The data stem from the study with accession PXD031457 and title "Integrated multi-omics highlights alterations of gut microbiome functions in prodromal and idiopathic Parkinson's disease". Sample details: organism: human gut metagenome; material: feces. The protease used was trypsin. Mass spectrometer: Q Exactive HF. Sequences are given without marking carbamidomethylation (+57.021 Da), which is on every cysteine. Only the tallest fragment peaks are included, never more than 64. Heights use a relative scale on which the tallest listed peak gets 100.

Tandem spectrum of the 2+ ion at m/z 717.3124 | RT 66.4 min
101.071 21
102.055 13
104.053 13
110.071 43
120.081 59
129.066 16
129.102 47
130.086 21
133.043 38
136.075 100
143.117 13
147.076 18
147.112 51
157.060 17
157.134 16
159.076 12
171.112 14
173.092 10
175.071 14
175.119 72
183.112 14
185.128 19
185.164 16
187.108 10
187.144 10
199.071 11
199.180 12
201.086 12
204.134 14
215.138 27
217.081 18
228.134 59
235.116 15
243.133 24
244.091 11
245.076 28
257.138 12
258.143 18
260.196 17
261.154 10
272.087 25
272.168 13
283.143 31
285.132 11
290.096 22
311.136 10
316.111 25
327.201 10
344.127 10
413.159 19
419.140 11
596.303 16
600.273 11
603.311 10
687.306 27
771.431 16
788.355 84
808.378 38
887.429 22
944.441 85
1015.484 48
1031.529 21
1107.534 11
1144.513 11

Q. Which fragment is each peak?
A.
| m/z | ion |
|---|---|
| 101.071 | internal-AG-CO |
| 102.055 | Imm-E |
| 120.081 | Imm-F |
| 129.066 | internal-AG |
| 136.075 | Imm-Y |
| 147.076 | a2 |
| 157.060 | b2-H2O |
| 173.092 | internal-EA-CO |
| 175.071 | b2 |
| 175.119 | y1 |
| 201.086 | internal-EA |
| 217.081 | internal-DE-CO |
| 228.134 | internal-AGV |
| 245.076 | internal-DE |
| 258.143 | internal-GVT |
| 272.087 | b3-H2O |
| 283.143 | internal-YF-CO |
| 290.096 | b3 |
| 311.136 | internal-YF |
| 316.111 | internal-DEA |
| 419.140 | b4 |
| 600.273 | y4 |
| 687.306 | y5 |
| 788.355 | y6 |
| 887.429 | y7 |
| 944.441 | y8 |
| 1015.484 | y9 |
| 1144.513 | y10 |

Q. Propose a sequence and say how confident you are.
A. SSDEAGVTSYFDR (prob. 99%)